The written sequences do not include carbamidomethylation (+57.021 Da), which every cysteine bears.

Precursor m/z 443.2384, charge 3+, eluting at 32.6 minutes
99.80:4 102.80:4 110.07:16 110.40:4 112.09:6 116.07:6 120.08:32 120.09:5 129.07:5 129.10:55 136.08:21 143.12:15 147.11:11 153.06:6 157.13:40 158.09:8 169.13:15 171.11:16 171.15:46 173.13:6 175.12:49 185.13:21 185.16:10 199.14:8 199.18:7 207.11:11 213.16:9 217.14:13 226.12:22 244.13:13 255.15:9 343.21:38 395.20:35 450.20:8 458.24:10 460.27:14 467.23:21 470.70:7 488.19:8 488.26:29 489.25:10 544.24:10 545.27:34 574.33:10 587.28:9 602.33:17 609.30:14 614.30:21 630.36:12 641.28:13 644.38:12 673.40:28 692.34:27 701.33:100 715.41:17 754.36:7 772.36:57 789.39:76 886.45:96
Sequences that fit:
- VVDKPPFSDAPR | confident, 99%
Explained intensity: 44% | Bonds covered: 8 of 11 | Protein match: Elongation factor 2 family protein (TGME49_286080, S8GGS4) | Protein positions: 393-404 | Species: Toxoplasma gondii
Interpreted peaks: 886.45 = y8 | 789.39 = y7 | 772.36 = y7-17 | 175.12 = y1 | 171.15 = a2 | 343.21 = y3 | 395.20 = y7^2 | 545.27 = y5 | 120.08 = Imm-F | 692.34 = y6 | 244.13 = DK internal | 458.24 = y4 | 255.15 = y2-17 | 199.14 = b2 | 158.09 = y1-17 | 112.09 = Imm-R-17

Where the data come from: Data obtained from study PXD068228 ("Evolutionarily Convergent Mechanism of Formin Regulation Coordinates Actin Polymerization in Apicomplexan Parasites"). The sample is from Toxoplasma gondii ME49. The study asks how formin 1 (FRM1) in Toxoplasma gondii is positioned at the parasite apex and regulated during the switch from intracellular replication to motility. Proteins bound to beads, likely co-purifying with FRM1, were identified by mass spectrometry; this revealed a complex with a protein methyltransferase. Sample details: strain: ME49; extract: in-gel tryptic digest. Digestion protease: trypsin. Analysis was carried out on Orbitrap Eclipse.